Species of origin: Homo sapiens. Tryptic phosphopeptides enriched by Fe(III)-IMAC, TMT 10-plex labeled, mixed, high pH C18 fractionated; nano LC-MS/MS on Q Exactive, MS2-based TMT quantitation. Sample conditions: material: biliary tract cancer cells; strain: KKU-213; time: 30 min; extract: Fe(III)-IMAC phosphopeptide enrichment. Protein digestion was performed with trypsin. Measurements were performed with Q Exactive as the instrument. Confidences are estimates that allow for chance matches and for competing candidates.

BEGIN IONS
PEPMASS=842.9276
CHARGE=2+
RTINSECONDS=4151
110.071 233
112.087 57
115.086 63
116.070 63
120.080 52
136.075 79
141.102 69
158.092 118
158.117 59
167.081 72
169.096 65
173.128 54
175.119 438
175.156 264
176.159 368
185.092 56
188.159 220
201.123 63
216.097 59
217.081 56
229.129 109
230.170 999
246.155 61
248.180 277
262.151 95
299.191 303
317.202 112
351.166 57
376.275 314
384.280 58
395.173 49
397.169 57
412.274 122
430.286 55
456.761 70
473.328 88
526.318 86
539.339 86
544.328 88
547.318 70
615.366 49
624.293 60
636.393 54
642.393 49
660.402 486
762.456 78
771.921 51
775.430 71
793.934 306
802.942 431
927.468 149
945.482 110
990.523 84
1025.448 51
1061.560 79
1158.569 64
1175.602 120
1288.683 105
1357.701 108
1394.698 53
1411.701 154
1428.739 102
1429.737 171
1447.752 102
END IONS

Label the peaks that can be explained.
y(1) +R 175.12 | y(2) +A 246.16 | y(5) +TSL 547.32 | y(6) +I 660.40 | y(7) +D 775.43 | y(9) +NT 990.52 | y(10) +A 1061.56 | y(11) +N 1175.60 | y(12) +L 1288.68 | b(1) +(+229.16)-S(+79.97) 397.17 | b(3) +LN 624.29 | b(7) 1025.45 | y(1)-NH3 158.09 | y(2)-NH3 229.13 | y(6)-H2O 642.39 | y(11)-NH3 1158.57 | b(2)-H3PO4 412.27 | b(3)-H3PO4 526.32 | b(7)-H3PO4 927.47 | precursor-H3PO4 2+ 793.93 | R-NH3 immonium 112.09 | cleaved tag 230.17

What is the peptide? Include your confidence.
(+229.16)-S(+79.97)LNANTDITSLAR (99%)

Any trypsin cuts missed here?
No missed sites.